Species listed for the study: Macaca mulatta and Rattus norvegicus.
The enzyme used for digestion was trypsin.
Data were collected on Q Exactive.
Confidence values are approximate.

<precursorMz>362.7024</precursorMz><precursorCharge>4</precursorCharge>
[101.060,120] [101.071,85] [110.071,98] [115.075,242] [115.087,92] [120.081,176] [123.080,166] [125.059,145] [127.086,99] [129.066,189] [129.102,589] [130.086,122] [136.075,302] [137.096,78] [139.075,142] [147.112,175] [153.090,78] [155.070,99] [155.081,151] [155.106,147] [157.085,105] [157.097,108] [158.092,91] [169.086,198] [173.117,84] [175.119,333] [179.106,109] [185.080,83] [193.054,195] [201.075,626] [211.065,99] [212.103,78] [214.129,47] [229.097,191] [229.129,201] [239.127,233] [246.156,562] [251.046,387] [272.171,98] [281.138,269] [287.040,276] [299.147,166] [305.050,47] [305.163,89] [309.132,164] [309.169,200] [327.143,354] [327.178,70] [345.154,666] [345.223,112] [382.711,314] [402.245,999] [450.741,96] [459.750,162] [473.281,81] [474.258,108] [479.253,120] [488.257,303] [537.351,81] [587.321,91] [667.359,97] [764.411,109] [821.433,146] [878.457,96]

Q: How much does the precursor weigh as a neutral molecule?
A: Neutral mass: 1446.780 Da; formula: (m/z − 1.00728) × 4.

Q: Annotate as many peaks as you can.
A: 175.119 y1 +R | 246.156 y2 +A | 345.223 y3 +V | 173.117 y3++ | 402.245 y4 +G | 473.281 y5 +A | 587.321 y7 +GG | 214.129 b2 +GR | 764.411 b9 | 382.711 b9++ | 459.750 b11++ +PG | 488.257 b12++ +G | 158.092 y1-NH3 | 229.129 y2-NH3 | 450.741 b11-H2O++ | 479.253 b12-H2O++ | 212.103 internal GPG

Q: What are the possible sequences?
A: GRKGPGPGGPGGAGVAR
Est. probability: 99%

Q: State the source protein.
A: Neurogranin (NRGN, F6THG0, Macaca mulatta), residues 52 to 68; the same sequence is also encoded elsewhere (other genes: 1).

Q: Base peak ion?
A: Peak m/z 402.245 -> y4: the last 4 residues (GVAR), charge 1+.

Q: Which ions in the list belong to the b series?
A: b2, b9, b11 and b12.